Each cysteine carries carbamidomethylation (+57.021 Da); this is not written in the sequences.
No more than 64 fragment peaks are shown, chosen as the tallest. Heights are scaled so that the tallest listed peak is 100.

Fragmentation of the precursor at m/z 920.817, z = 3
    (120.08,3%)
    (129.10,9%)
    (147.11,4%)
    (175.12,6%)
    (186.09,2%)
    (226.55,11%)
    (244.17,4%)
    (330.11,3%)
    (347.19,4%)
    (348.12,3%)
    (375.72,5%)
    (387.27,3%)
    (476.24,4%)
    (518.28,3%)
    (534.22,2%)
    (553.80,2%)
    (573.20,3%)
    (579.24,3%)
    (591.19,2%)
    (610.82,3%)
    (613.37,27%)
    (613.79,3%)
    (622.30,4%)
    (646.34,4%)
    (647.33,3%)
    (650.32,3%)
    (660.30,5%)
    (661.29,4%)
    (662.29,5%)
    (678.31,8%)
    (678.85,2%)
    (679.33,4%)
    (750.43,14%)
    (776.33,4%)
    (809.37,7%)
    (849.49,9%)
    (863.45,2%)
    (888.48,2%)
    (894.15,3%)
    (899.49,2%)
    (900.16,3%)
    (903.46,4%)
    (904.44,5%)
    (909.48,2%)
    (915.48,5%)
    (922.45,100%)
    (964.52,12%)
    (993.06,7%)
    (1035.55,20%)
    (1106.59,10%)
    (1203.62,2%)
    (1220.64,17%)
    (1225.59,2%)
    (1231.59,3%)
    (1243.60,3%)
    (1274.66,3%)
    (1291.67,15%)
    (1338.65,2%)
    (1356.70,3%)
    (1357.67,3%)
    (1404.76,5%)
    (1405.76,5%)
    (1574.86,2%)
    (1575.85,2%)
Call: EAM(ox)NEGKPLSIGLLANAADVHPELVR
Estimated confidence: high, 99%
Formula: C119H198N34O39S; Monoisotopic mass: 2759.4276 Da; Cleavages seen: 15 of 25; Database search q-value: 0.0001; Protein's organism: Fervidobacterium pennivorans; Measured neutral mass: 2759.429 Da; Order not shown by the fragments: E1-M3, N4-K7, P8-I11, P22-E23, L24-V25
Identified fragments:
ion	m/z
y1	175.12
y3	387.27
y5	613.37
y6	750.43
y6^2	375.72
y7	849.49
y8	964.52
y9	1035.55
y9^2	518.28
y10	1106.59
y10^2	553.80
y11	1220.64
y11^2	610.82
y12	1291.67
y12^2	646.34
y13	1404.76
y15	1574.86
y19^2	993.06
b3	348.12
b7	776.33
b12	1243.60
b12^2	622.30
b13^2	678.85
b17^2	863.45
y11-NH3	1203.62
y12-NH3	1274.66
b3-H2O	330.11
b5-H2O	573.20
b12-H2O	1225.59
b12-NH3^2	613.79
b14-CH4SO	1405.76
precursor-CH4SO^3	899.49
int(AN)	186.09

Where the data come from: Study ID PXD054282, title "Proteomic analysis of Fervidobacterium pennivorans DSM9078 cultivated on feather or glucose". Sample organism: Fervidobacterium pennivorans DSM 9078. Sample conditions: strain: DSM 9078; genome: CP003260. Digestion protease: trypsin. These spectra were measured on Orbitrap Exploris 480.